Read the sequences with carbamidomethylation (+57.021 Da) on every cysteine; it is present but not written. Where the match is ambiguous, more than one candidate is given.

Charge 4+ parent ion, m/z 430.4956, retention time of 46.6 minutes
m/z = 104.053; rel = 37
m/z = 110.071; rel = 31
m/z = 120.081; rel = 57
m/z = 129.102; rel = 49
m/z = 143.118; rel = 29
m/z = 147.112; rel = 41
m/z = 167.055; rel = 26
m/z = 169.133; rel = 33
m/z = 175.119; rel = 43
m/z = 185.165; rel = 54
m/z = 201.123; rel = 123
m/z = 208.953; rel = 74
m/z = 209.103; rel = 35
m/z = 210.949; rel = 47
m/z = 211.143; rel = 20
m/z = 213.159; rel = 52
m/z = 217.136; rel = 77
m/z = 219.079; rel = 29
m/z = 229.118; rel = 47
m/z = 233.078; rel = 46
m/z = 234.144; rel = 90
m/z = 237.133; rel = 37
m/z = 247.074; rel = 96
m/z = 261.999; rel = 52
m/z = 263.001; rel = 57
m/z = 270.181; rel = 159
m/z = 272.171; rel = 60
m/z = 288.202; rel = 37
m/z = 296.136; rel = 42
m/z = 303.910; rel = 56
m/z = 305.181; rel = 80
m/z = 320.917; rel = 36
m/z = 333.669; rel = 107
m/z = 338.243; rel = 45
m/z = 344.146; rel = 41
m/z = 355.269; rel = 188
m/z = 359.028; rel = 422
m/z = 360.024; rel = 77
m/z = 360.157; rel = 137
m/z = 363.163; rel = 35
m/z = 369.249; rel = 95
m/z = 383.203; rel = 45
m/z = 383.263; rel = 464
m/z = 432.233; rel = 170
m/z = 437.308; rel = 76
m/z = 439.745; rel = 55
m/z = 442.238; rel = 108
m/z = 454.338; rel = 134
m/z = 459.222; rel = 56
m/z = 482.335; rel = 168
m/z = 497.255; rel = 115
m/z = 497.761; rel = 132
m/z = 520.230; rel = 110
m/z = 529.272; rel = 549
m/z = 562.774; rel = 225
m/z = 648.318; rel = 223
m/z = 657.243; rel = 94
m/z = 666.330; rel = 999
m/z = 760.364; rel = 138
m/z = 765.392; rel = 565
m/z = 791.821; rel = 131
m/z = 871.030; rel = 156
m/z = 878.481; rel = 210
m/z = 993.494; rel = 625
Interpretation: LGLVVLMDIVHSHASK
Probability correct: 98%
Molecular formula: C77H131N21O21S
Intensity explained: 66%
Backbone bonds with an ion: 12 of 15
From protein: 1,4-alpha-glucan branching enzyme (PPAR00522_LOCUS14959, A0A7S0YKA0)
Precursor neutral mass: 1717.953 Da
Order not fixed by the main ion series: L1-V4
Identified fragments:
y1	147.112
y2	234.144
y3	305.181
y4	442.238
y5	529.272
y6	666.330
y6++	333.669
y7	765.392
y7++	383.203
y8	878.481
y8++	439.745
y9++	497.255
y10++	562.774
b4	383.263
b5	482.335
y1-H2O	129.102
y6-H2O	648.318
a2	143.118
a4	355.269
a5	454.338
int. LV-CO	185.165
int. DI-CO	201.123
int. HA	209.103
int. LV	213.159
int. MD-CO	219.079
int. DI	229.118
int. VH	237.133
int. MD	247.074
int. GLV	270.181
int. SHA	296.136
int. LMD	360.157
int. GLVV	369.249
int. VLMD	459.222
imm M	104.053
imm H	110.071
y9++ iso1	497.761

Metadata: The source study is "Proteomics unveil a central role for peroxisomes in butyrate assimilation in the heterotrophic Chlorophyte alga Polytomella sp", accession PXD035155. The sample was taken from Polytomella sp. SAG 198.80. The study asks which metabolic pathways let the non-photosynthetic green alga Polytomella sp. assimilate butyrate, a volatile fatty acid found in dark fermentation effluents. Cells were grown on acetate or butyrate at 1 gC/L, sampled in exponential phase and compared by label-free quantitative proteomics, with three biological replicates per carbon source. Recorded for this sample: strain: SAG 198.80; material: cells; medium: HBP medium with butyrate (1 gC/L); time: exponential growth phase. Protease used: trypsin. Run on Q Exactive HF.